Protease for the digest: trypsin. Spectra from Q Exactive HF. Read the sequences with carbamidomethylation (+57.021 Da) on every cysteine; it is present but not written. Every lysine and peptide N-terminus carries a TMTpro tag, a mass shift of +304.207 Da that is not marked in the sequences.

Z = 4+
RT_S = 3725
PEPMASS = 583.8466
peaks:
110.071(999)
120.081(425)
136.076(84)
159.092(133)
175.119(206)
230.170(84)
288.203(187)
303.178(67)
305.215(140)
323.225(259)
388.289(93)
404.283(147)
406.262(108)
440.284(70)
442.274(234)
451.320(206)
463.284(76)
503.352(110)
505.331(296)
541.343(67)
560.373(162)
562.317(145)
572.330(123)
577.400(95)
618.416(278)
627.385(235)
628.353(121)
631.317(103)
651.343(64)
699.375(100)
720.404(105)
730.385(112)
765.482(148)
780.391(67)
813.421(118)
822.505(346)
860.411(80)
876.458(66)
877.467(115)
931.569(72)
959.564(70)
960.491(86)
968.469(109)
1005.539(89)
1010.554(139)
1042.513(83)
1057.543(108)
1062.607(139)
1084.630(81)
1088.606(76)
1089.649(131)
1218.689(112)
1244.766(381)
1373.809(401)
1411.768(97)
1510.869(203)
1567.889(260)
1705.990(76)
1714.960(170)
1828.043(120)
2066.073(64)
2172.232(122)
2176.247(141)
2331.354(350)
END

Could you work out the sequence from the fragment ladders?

Given a precursor m/z of 583.8466 and a charge of 4+, the neutral mass equals 2331.357 Da.

y series read C-terminus first; origin at water plus a proton (19.018):
y1 175.119: +156.101 = R
y2 288.203: +113.084 = L/I
y 627.385: +339.182 = a stretch of undetermined residues
y 1244.766: +617.381 = a stretch of undetermined residues
y 1373.809: +129.043 = E
y 1510.869: +137.060 = H
y 1567.889: +57.020 = G
y 1714.960: +147.071 = F
y 1828.043: +113.083 = L/I
Mass difference, last y ion to MH+: 504.32 = possibly L/I + S, or T + V, after taking off the terminal +304.21 (order not shown)

With a proton (1.007) as the starting point, the b ladder from the N-terminus reads:
b1 406.262: +405.255 = T with the terminal +304.21
b2 505.331: +99.069 = V
b3 618.416: +113.085 = L/I
b4 765.482: +147.066 = F
b5 822.505: +57.023 = G
b6 959.564: +137.059 = H
b7 1088.606: +129.042 = E
b 1705.990: +617.384 = a stretch of undetermined residues

The steps fix TVLFGHE[gap 617.384][gap 339.182]LR, where a mass stands for residues that they leave open. Each L may be isoleucine.

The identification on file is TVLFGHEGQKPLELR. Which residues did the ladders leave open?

617.384 Da is GQK[TMTpro], whose residues add up to 617.382.
339.182 Da is PLE, whose residues add up to 339.179.
The whole peptide comes to 2331.356 Da, against 2331.357 measured.

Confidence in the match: 0.99
Annotated peaks:
m/z 110.071: imm. H
m/z 120.081: imm. F
m/z 175.119: y1
m/z 288.203: y2
m/z 305.215: intact tag
m/z 406.262: b1
m/z 505.331: b2
m/z 572.330: y12+++
m/z 618.416: b3
m/z 627.385: y5
m/z 765.482: b4
m/z 822.505: b5
m/z 931.569: a6
m/z 959.564: b6
m/z 1088.606: b7
m/z 1244.766: y8
m/z 1373.809: y9
m/z 1510.869: y10
m/z 1567.889: y11
m/z 1705.990: b10
m/z 1714.960: y12
m/z 1828.043: y13